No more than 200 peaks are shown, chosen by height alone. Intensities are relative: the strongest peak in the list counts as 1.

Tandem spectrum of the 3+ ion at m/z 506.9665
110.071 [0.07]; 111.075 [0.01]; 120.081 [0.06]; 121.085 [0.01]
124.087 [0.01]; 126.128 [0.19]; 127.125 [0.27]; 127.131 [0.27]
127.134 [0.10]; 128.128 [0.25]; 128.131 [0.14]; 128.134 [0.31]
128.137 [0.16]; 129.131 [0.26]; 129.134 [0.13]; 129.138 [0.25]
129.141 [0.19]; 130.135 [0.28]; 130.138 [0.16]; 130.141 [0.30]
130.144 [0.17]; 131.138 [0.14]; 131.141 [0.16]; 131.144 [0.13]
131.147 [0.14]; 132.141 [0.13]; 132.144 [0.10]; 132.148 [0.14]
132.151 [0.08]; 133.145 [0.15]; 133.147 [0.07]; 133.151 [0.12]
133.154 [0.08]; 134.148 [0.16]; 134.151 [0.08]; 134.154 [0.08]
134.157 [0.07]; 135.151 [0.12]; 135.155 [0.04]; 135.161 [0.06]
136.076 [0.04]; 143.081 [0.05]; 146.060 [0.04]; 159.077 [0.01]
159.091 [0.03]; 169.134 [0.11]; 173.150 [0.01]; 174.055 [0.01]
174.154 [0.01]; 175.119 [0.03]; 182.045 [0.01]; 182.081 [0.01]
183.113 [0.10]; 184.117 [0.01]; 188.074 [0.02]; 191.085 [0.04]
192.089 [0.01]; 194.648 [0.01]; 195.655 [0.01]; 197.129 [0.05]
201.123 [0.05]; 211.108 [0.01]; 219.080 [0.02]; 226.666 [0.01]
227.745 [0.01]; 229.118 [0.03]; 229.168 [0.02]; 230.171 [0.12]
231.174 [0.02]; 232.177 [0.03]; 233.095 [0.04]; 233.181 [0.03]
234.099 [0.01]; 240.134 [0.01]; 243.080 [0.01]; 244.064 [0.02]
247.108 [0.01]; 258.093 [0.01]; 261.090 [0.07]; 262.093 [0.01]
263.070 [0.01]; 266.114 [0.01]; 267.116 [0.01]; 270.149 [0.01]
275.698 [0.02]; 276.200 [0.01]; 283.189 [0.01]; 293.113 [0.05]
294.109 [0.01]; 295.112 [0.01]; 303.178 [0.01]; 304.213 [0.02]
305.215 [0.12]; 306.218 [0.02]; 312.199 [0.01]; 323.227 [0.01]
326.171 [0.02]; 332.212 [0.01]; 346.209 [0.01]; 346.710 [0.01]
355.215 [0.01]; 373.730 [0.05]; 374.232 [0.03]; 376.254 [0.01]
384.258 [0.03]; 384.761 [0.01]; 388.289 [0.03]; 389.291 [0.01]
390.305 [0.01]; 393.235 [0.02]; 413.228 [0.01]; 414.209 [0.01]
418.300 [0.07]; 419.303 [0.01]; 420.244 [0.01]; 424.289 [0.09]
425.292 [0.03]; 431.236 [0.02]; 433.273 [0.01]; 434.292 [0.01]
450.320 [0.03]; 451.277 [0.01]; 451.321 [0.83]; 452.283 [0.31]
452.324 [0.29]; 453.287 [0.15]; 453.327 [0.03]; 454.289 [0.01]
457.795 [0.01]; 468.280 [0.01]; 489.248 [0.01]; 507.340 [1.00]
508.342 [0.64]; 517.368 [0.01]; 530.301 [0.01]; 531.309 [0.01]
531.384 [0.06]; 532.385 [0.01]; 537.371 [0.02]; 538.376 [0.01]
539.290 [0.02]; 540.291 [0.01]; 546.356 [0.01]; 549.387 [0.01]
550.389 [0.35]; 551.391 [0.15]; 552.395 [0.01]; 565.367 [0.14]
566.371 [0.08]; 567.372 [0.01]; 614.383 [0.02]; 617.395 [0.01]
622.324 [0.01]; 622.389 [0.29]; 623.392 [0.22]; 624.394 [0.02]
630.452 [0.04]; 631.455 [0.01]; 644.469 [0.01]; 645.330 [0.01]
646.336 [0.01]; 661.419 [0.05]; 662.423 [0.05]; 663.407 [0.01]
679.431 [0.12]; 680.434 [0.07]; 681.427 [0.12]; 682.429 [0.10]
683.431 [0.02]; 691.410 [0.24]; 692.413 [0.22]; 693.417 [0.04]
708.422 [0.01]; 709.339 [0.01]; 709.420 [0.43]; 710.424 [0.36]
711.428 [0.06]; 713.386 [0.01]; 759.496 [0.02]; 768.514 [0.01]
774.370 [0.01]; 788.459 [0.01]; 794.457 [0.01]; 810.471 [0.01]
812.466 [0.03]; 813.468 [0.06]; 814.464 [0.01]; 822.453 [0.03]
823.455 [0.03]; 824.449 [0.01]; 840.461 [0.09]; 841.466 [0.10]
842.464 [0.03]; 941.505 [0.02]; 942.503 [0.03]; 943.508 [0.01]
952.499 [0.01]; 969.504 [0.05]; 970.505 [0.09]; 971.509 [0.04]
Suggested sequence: [TMTpro]-FLGSMEVK[TMTpro] 99%
Modifications: a TMTpro tag on the N-terminus and a TMTpro tag on K8
Calculated monoisotopic mass: 1517.8773 Da
Matched intensity: 74%
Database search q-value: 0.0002
Source protein: DCC-interacting protein 13-alpha (APPL1, Q9UKG1)
Organism: Homo sapiens
Observed mass: 1517.878 Da
Residues whose order the peaks leave open: none
Annotation: [(120.081, "immonium F"), (121.085, "immonium F 13C"), (126.128, "reporter ion"), (127.125, "reporter ion"), (127.131, "reporter ion"), (127.134, "reporter ion"), (128.128, "reporter ion"), (128.131, "reporter ion"), (128.134, "reporter ion"), (128.137, "reporter ion"), (129.131, "reporter ion"), (129.134, "reporter ion"), (129.138, "reporter ion"), (129.141, "reporter ion"), (130.135, "reporter ion"), (130.138, "reporter ion"), (130.141, "reporter ion"), (130.144, "reporter ion"), (131.138, "reporter ion"), (131.141, "reporter ion"), (131.144, "reporter ion"), (131.147, "reporter ion"), (132.141, "reporter ion"), (132.144, "reporter ion"), (132.148, "reporter ion"), (132.151, "reporter ion"), (133.145, "reporter ion"), (133.147, "reporter ion"), (133.151, "reporter ion"), (133.154, "reporter ion"), (134.148, "reporter ion"), (134.151, "reporter ion"), (134.154, "reporter ion"), (134.157, "reporter ion"), (135.151, "reporter ion"), (135.155, "reporter ion"), (135.161, "reporter ion"), (191.085, "internal SM-CO"), (192.089, "internal SM-CO 13C"), (201.123, "internal EV-CO"), (211.108, "internal EV-H2O"), (219.080, "internal SM"), (229.118, "internal EV"), (233.095, "internal ME-CO"), (234.099, "internal ME-CO 13C"), (243.080, "internal ME-H2O"), (261.090, "internal ME"), (262.093, "internal ME 13C"), (275.698, "y2++"), (276.200, "y2++ 13C"), (305.215, "tag ion"), (306.218, "tag ion 13C"), (424.289, "a1"), (425.292, "a1 13C"), (434.292, "y1-NH3"), (451.321, "y1"), (452.283, "b1"), (452.324, "y1 13C"), (453.287, "b1 13C"), (453.327, "y1 13C2"), (454.289, "b1 13C2"), (537.371, "a2"), (538.376, "a2 13C"), (550.389, "y2"), (551.391, "y2 13C"), (552.395, "y2 13C2"), (565.367, "b2"), (566.371, "b2 13C"), (567.372, "b2 13C2"), (622.389, "b3"), (623.392, "b3 13C"), (624.394, "b3 13C2"), (661.419, "y3-H2O"), (679.431, "y3"), (680.434, "y3 13C"), (681.427, "a4"), (682.429, "a4 13C"), (683.431, "a4 13C2"), (691.410, "b4-H2O"), (692.413, "b4-H2O 13C"), (693.417, "b4-H2O 13C2"), (709.420, "b4"), (710.424, "b4 13C"), (711.428, "b4 13C2"), (810.471, "y4"), (812.466, "a5"), (822.453, "b5-H2O"), (823.455, "b5-H2O 13C"), (840.461, "b5"), (941.505, "a6"), (969.504, "b6")]

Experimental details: The material is from Homo sapiens. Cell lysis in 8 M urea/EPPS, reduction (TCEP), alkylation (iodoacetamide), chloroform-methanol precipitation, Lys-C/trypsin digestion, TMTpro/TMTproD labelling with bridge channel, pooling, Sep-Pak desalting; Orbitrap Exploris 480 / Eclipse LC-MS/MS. Peptides were generated by digestion with trypsin. The method of fragmentation was HCD.